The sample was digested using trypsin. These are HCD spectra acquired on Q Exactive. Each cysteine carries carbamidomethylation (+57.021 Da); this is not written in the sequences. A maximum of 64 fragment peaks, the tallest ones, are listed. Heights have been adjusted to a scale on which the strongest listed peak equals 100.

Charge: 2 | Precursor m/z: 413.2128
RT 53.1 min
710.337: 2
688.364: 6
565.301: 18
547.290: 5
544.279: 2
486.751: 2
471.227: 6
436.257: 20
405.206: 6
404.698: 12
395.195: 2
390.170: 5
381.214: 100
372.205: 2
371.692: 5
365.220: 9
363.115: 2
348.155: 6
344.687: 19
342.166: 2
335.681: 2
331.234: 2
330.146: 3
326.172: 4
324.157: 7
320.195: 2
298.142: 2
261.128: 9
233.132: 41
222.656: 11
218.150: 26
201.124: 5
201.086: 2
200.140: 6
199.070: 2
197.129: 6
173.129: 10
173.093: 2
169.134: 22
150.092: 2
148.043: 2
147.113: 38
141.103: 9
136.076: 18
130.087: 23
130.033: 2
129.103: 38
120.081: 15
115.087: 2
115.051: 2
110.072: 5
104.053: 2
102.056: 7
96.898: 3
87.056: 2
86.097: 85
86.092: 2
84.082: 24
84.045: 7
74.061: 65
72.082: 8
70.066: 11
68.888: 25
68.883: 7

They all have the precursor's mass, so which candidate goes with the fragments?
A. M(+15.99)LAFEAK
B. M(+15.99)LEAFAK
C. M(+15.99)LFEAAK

B
The b and y ions that match come to 4 for A, 7 for B and 4 for C.

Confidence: 99%
What each peak is: 84.045 (immonium E-H2O), 84.082 (immonium K-NH3), 86.097 (immonium L/I), 102.056 (immonium E), 104.053 (immonium M), 120.081 (immonium F), 129.103 (y1-H2O), 130.087 (y1-NH3), 147.113 (y1), 197.129 (b2-CH4SO), 200.140 (y2-H2O), 201.124 (y2-NH3), 218.150 (y2), 233.132 (a2), 261.128 (b2), 326.172 (b3-CH4SO), 330.146 (int EAF-H2O), 348.155 (int EAF), 365.220 (y3), 381.214 (precursor-CH4SO^2+), 390.170 (b3), 404.698 (precursor-NH3^2+), 436.257 (y4), 544.279 (b5-CH4SO), 547.290 (y5-H2O), 565.301 (y5)